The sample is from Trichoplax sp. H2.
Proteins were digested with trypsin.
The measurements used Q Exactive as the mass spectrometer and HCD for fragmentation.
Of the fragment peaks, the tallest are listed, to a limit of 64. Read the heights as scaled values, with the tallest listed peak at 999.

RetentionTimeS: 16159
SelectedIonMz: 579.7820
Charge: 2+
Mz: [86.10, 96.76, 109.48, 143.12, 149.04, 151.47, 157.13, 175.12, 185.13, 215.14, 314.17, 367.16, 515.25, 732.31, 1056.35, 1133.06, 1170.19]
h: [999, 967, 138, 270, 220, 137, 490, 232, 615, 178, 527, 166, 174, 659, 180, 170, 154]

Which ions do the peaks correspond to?
immonium L/I at 86.10, a2+ at 157.13, y1+ at 175.12, b2+ at 185.13, b3+ at 314.17, y5+ at 515.25, y7+ at 732.31

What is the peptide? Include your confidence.
LAEIGC(cam)GPGER
Probability correct: 0.99

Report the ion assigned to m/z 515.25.
The ion observed at m/z 515.25 is y5+. It represents the last 5 residues (GPGER), charge 1+.